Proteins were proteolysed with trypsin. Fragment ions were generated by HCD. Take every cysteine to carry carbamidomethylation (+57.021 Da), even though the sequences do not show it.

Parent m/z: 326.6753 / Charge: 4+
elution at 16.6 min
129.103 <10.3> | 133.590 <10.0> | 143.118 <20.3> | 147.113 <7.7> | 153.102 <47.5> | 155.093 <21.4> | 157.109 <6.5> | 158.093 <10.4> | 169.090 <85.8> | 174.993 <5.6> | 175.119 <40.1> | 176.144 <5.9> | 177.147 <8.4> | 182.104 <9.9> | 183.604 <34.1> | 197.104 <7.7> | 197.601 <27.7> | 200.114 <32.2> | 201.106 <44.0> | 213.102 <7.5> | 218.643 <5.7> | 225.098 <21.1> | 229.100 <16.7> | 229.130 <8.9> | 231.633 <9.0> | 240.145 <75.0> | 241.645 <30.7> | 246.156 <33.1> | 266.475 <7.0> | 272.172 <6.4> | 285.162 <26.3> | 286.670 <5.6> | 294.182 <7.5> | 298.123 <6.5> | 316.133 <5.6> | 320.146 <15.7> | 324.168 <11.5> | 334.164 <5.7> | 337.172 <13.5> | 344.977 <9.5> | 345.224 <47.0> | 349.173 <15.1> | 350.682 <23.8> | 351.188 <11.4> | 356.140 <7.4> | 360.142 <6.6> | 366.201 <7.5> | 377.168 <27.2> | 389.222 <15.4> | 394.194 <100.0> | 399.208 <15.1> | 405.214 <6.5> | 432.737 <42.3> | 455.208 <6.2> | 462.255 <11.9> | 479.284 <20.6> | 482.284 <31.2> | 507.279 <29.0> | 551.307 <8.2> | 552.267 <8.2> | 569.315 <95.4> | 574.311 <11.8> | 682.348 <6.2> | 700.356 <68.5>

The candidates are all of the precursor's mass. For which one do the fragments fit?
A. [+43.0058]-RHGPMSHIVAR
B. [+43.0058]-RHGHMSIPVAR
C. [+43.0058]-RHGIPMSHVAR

Option C: [+43.0058]-RHGIPMSHVAR. b and y ions matched to peaks: 8 for A, 8 for B and 17 for C.

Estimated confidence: 99%
Peak annotations: 157.109 y1-H2O, 158.093 y1-NH3, 169.090 b2++, 175.119 y1, 197.104 int. SH-CO, 197.601 b3++, 200.114 b1, 201.106 int. PM-CO, 225.098 int. SH, 229.100 int. PM, 229.130 y2-NH3, 241.645 y4++, 246.156 y2, 266.475 y7+++, 285.162 y5++, 298.123 int. PMS-H2O, 316.133 int. PMS, 320.146 b2-NH3, 324.168 int. SHV, 337.172 b2, 345.224 y3, 350.682 y6++, 356.140 int. MSH, 366.201 a3, 377.168 b3-NH3, 394.194 b3, 399.208 y7++, 455.208 int. MSHV, 479.284 a4, 482.284 y4, 507.279 b4, 551.307 y5-H2O, 569.315 y5, 682.348 y6-H2O, 700.356 y6